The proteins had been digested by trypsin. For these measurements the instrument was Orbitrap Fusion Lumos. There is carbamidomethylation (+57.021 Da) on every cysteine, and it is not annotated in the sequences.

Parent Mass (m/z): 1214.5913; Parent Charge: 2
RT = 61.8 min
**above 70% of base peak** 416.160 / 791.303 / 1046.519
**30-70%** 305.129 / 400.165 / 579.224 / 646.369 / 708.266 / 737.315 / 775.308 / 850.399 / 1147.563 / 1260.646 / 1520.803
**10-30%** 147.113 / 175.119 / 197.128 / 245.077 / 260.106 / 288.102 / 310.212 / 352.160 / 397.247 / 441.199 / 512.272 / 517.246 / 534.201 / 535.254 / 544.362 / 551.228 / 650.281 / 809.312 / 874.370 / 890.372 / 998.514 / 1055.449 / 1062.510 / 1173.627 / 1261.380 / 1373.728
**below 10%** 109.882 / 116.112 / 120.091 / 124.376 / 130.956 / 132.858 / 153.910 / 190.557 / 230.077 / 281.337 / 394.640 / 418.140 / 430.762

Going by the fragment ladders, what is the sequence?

Precursor m/z = 1214.5913, charge = 2+, neutral mass = 2427.168 Da.

y ions read from the C-terminal end; the starting point is water plus a proton (19.018):
y1 147.113: +128.095 = K
y(n) 535.254: +388.141 = a gap (residues unknown)
y(n) 650.281: +115.027 = D
y(n) 737.315: +87.034 = S
y(n) 850.399: +113.084 = L/I
y(n) 1046.519: +196.120 = perhaps P + V (order unknown)
y(n) 1147.563: +101.044 = T
y(n) 1260.646: +113.083 = L/I
y(n) 1373.728: +113.082 = L/I
y(n) 1520.803: +147.075 = F
The whole peptide (MH+) lies 907.37 above the last y ion, matching a gap (residues unknown)

b series | from N-terminus | start H+ (1.007):
b(n) 288.102: +287.095 = a gap (residues unknown)
b(n) 416.160: +128.058 = Q
b(n) 579.224: +163.064 = Y
b(n) 708.266: +129.042 = E
b(n) 809.312: +101.046 = T
b(n) 1055.449: +246.137 = perhaps F + V (order unknown)

Joining the ladders at b 809.312 and y 1520.803: 99.07 = V

From these steps alone: [gap 287.095]QYETVFLLT[gap 196.120]LSD[gap 388.141]K. L = Leu or Ile.

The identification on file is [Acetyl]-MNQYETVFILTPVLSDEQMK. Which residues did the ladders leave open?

Gap 287.095 -> [Acetyl]-MN (287.094)
Gap 196.120 -> PV (196.121)
Gap 388.141 -> EQM (388.142)
Peptide mass: 2427.170 Da (calculated).

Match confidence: 0.99
Matched peaks:
147.11: y1
197.13: internal-PV
245.08: internal-DE
260.11: a2
288.10: b2
310.21: internal-PVL
397.25: internal-PVLS
416.16: b3
512.27: internal-PVLSD
517.25: y4-H2O
535.25: y4
551.23: a4
579.22: b4
650.28: y5
708.27: b5
737.32: y6
791.30: b6-H2O
809.31: b6
850.40: y7
890.37: b7-H2O
1046.52: y9
1055.45: b8
1147.56: y10
1260.65: y11
1373.73: y12
1520.80: y13